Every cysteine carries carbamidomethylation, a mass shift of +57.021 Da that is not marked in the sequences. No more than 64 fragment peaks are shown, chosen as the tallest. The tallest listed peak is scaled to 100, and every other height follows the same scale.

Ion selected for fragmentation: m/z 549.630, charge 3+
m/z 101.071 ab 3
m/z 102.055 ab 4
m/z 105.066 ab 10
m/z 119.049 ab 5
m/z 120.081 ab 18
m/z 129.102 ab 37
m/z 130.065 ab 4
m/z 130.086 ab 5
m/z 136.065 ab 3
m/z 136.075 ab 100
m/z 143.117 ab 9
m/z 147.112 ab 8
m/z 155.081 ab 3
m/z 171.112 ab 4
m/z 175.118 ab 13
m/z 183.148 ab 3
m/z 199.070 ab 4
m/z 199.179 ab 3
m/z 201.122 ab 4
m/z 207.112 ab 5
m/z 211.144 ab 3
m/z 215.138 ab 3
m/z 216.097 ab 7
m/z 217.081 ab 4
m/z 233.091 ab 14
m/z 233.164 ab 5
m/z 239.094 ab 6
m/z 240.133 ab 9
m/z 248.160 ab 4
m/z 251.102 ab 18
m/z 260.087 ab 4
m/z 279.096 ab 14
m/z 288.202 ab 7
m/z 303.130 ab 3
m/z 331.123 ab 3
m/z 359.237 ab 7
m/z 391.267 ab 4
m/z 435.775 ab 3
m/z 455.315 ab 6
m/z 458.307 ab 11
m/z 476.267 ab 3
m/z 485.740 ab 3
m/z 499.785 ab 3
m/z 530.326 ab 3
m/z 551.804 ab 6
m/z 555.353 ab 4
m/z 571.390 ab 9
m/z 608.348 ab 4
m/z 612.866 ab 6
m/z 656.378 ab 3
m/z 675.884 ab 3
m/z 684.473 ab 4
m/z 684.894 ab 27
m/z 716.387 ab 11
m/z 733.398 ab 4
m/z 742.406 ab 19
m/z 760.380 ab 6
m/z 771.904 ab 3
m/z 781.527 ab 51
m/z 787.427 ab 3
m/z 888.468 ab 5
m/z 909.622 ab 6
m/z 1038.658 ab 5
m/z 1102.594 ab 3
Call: YDGSDAEKPLLVAIR, high, 99%
Modifications: none
Formula: C73H119N19O24
Explained intensity: 61%
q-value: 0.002
Residues whose order the peaks leave open: none
Ion assignments:
m/z 175.118: y1
m/z 288.202: y2
m/z 359.237: y3
m/z 458.307: y4
m/z 571.390: y5
m/z 684.473: y6
m/z 781.527: y7
m/z 391.267: y7^2
m/z 909.622: y8
m/z 455.315: y8^2
m/z 1038.658: y9
m/z 555.353: y10^2
m/z 612.866: y11^2
m/z 656.378: y12^2
m/z 684.894: y13^2
m/z 742.406: y14^2
m/z 279.096: b2
m/z 675.884: y13-H2O^2
m/z 733.398: y14-H2O^2
m/z 251.102: a2
m/z 143.117: int VA-CO
m/z 171.112: int VA
m/z 183.148: int PL-CO
m/z 211.144: int PL
m/z 260.087: int DGS
m/z 331.123: int GSDA
m/z 102.055: imm. E
m/z 136.075: imm. Y

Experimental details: Species sampled: Marchantia polymorpha. Recorded for this sample: run type: fraction series; material: thallus with rhizoids; pooled conditions: Tak-1, Tak-2, Mpfer-1, Mpmri-1; extract: strong cation exchange fractionation; fraction: SCX fraction 7. Proteins were proteolysed with trypsin. MS instrument: Q Exactive Plus | fragmentation: HCD.